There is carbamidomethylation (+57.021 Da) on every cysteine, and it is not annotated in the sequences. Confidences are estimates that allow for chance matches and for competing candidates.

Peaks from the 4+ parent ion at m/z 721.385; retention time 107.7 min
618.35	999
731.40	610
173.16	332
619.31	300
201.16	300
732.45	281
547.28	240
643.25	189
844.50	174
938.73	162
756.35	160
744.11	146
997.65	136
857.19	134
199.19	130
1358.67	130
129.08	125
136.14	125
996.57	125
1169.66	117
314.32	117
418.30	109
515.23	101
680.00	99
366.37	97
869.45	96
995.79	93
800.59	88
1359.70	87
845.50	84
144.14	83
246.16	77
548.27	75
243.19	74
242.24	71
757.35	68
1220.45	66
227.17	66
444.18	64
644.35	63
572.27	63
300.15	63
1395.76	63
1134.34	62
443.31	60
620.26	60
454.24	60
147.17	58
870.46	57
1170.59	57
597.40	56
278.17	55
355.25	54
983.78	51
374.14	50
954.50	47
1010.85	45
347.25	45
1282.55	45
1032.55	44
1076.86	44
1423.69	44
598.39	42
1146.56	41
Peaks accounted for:
y1 +K	147.17
y2 +V	246.16
y3 +T	347.25
y4 +A	418.30
y5 +E	547.28
y6 +A	618.35
y7 +I	731.40
y7^2	366.37
y8 +L	844.50
y14	1358.67
y14^2	680.00
y15^2 +K	744.11
y16^2 +I	800.59
y17^2 +I	857.19
y18^2 +Y	938.73
y19^2 +N	995.79
y21^2 +NY	1134.34
b2 +SL	201.16
b3 +I	314.32
b4 +E	443.31
b11	1282.55
b12 +I	1395.76
y1-18	129.08
y10-18	954.50
b6-18	597.40
a2	173.16
y22^2 or b10	1169.66
immonium Y	136.14
y5 M+1	548.27
y6 M+1	619.31
y7 M+1	732.45
y8 M+1	845.50
y14 M+1	1359.70
ID: SLIETANYNYIIKPSDSGALIAEATVK picked at isotope +1 (confidence 98%)
Modified residues: none
Elemental formula: C129H209N31O43
Theoretical neutral mass: 2880.5121 Da
Intensity explained: 70%
Bonds covered: 18 of 26
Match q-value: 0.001
From protein: Vitellogenin 2 (vtg2, Q1MTC4)
Taxon: Danio rerio
Measured neutral mass: 2881.511 Da (M+1 peak)
Order taken from the database: S1-L2, T5-A6, N7-Y8, P14-A19

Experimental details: Organism of origin: Danio rerio. Sample conditions: material: extracellular vesicles. Enzyme: trypsin. The measurements used LTQ Orbitrap as the mass spectrometer and HCD for fragmentation. The fragment scans are low resolution (about ±0.5 m/z).